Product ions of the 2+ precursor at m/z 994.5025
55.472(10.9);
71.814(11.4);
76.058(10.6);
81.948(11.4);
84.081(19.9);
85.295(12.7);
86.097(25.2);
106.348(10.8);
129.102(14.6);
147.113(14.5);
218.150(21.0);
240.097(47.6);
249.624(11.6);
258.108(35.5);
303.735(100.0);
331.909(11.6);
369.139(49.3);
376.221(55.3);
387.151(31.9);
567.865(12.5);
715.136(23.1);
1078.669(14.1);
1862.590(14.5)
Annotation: y_1 (147.11), y_2 (218.15), y_4 (376.22), b_2 (258.11), b_3 (387.15), y_1-H2O (129.10), b_2-H2O (240.10), b_3-H2O (369.14), imm(K-NH3) (84.08), imm(L/I) (86.10)
Match: EQELADGKDQASQVISAAK, probable
PTMs: none | Chemical formula: C82H138N24O33 | Precursor error: +2.3 ppm | Matched intensity: 55% | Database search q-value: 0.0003 | Protein's organism: Fructobacillus tropaeoli | Order not shown by the fragments: E1-Q2, L4-I15, S16-A17

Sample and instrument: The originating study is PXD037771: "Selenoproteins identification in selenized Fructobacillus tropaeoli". The specimen is from Fructobacillus tropaeoli. Recorded for this sample: strain: CRL 2034; material: cell-free extract; medium: MRSf; time: 24 h growth; extract: size-exclusion chromatography selenium peak fraction, trypsin digest. Digestion: trypsin. The peptide ions were fragmented by HCD; the mass spectrometer was Q Exactive HF.